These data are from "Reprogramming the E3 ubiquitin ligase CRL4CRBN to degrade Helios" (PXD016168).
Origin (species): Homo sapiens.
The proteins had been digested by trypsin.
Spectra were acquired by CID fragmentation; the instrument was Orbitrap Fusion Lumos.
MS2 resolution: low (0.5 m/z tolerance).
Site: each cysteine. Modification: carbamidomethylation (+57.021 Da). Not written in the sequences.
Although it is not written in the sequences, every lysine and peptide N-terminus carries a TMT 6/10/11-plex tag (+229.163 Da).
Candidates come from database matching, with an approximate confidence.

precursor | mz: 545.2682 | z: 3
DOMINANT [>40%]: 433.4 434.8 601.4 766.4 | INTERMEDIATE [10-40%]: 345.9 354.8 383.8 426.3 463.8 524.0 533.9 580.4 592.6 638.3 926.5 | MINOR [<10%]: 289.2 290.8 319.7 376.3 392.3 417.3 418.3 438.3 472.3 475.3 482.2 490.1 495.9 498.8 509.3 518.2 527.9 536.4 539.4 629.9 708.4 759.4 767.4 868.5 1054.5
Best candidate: NMYQCQM[Oxidation]GK
Est. probability: 99%
Lower-ranked matches: n/a
Mods: oxidation on M7; Bond coverage: 7 of 8; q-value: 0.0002; Residues whose order the peaks leave open: N1-M2
Fragment assignments:
* 376.3 = y1
* 433.4 = y2
* 580.4 = y3
* 290.8 = y3^2
* 708.4 = y4
* 354.8 = y4^2
* 868.5 = y5
* 434.8 = y5^2
* 498.8 = y6^2
* 475.3 = b2
* 638.3 = b3
* 319.7 = b3^2
* 766.4 = b4
* 383.8 = b4^2
* 926.5 = b5
* 463.8 = b5^2
* 1054.5 = b6
* 527.9 = b6^2
* 601.4 = b7^2
* 629.9 = b8^2
* 539.4 = precursor-H2O^3
* 767.4 = b4 isotope